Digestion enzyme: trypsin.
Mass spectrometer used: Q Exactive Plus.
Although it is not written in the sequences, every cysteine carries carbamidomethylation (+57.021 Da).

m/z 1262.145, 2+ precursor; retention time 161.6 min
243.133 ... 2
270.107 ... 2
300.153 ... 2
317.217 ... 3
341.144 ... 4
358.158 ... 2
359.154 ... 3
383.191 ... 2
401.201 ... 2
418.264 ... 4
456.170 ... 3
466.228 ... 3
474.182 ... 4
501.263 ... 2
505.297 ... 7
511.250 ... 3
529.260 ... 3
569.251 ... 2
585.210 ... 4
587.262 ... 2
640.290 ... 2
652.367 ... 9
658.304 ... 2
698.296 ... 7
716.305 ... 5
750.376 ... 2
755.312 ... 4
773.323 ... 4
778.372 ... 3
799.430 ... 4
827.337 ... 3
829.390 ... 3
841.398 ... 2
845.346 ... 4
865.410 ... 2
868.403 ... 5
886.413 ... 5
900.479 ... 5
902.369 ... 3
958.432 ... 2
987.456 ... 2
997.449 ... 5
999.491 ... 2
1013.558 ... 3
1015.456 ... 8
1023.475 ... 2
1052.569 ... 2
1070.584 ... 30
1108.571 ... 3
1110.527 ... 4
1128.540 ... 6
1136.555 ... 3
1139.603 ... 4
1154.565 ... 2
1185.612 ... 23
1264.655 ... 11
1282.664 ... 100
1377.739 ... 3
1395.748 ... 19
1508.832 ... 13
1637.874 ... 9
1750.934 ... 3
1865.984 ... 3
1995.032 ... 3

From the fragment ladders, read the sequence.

The neutral mass of the precursor (m/z 1262.145, 2+) is 2522.275 Da.

y-ion ladder, read starting at the C-terminus, from H2O plus a proton (19.018):
y? 317.217: +298.199 = a gap (residues unknown)
y? 418.264: +101.047 = T
y? 505.297: +87.033 = S
y? 652.367: +147.070 = F
y? 799.430: +147.063 = F
y? 900.479: +101.049 = T
y? 1013.558: +113.079 = L/I
y? 1070.584: +57.026 = G
y? 1185.612: +115.028 = maybe D
y? 1282.664: +97.052 = P
y? 1395.748: +113.084 = L/I
y? 1508.832: +113.084 = L/I
y? 1637.874: +129.042 = E
y? 1865.984: +228.110 = a gap, perhaps D + L/I, or E + V, or M + P
y? 1995.032: +129.048 = E
Spacing between the final y ion and MH+: 528.25 = a gap (residues unknown)

The b ions, taken from the N-terminus, build up from a proton (1.007):
b? 300.153: +299.146 = a gap, perhaps L/I + W
b? 401.201: +101.048 = T
b? 529.260: +128.059 = a gap, perhaps Q, or A + G
b? 658.304: +129.044 = E
b? 773.323: +115.019 = D
b? 886.413: +113.090 = L/I
b? 1015.456: +129.043 = E
b? 1128.540: +113.084 = L/I

That gives {299.146}T{128.059}EDLELLP{115.028}GLTFFST{298.199}; these steps do not settle the rest. Any L could be I.

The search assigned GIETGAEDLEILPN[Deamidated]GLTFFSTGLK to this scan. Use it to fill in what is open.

Gap 299.146 -> GIE (299.148)
Gap 128.059 -> GA (128.059)
Gap 115.028 -> N[Deamidated] (115.027)
Gap 298.199 -> GLK (298.200)
Its calculated mass is 2522.279 Da, and the precursor gives 2522.275.

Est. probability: 99%
Peak identities: y12 at 1282.664 | y10 at 1070.584 | y11 at 1185.612 | y13 at 1395.748 | y14 at 1508.832 | y12-H2O at 1264.655 | y15 at 1637.874 | y6 at 652.367 | b10 at 1015.456 | y5 at 505.297 | b11 at 1128.540 | b9-H2O at 868.403 | b9 at 886.413 | y8 at 900.479 | b10-H2O at 997.449 | b8 at 773.323 | y7 at 799.430 | b8-H2O at 755.312 | y4 at 418.264 | b11-H2O at 1110.527 | b6-H2O at 511.250 | y13-H2O at 1377.739 | y17 at 1865.984 | y3 at 317.217 | b6 at 529.260 | int. ETGA at 359.154 | y9 at 1013.558 | y18 at 1995.032 | a6 at 501.263 | a10 at 987.456 | b3 at 300.153 | b4 at 401.201 | b4-H2O at 383.191 | y10-H2O at 1052.569 | int. EDL at 358.158 | int. IE at 243.133 | b7 at 658.304 | b7-H2O at 640.290 | int. PN[Deamidated]G at 270.107